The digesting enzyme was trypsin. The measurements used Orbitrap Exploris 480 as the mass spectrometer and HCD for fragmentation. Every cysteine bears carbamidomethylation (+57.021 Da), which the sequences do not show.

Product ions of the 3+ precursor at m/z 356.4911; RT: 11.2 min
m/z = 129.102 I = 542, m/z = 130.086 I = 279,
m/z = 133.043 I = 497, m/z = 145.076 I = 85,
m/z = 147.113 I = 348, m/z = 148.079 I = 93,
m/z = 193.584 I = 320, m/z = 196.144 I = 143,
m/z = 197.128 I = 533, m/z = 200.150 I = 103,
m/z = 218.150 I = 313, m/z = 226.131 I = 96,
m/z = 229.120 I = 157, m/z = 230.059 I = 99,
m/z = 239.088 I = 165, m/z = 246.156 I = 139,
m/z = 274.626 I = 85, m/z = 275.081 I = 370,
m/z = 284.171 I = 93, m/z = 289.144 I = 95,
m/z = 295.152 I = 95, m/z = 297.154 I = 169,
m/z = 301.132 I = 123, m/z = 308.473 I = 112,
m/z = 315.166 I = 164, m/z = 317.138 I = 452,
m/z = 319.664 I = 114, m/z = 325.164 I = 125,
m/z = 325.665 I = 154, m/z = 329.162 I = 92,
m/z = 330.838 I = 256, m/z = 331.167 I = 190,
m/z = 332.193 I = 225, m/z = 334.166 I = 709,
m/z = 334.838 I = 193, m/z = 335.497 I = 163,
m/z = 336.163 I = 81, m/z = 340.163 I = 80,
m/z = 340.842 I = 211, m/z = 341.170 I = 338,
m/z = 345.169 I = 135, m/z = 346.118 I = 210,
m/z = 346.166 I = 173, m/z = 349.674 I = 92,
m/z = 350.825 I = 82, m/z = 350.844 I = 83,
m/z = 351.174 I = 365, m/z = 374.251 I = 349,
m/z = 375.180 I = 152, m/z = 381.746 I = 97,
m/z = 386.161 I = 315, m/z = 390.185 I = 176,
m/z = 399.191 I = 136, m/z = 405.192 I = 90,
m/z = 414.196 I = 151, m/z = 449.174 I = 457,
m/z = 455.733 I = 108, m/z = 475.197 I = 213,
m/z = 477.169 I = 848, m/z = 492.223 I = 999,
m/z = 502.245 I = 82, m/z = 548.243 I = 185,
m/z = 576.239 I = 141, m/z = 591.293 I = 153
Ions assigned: y1 +K 147.113 | y2 +A 218.150 | y3 +N 332.193 | y4 +C 492.223 | y5 +V 591.293 | b2 +RC 317.138 | b3 +C 477.169 | b3^2+ 239.088 | b4 +V 576.239 | y1-18 129.102 | y1-17 130.086 | y3-17 315.166 | y4-17 475.197 | a2 289.144 | a3 449.174 | a4 548.243 | int CNA 346.118 | immonium C(cam) 133.043
Suggested sequence: RCCVCNAK
Confidence: confident
Could also be: n/a
Mods: only the fixed ones | Monoisotopic mass: 1066.4470 Da | Precursor error: +4.1 ppm | Backbone bonds with an ion: 6 of 7 | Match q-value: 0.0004 | Residues whose order the peaks leave open: R1-C2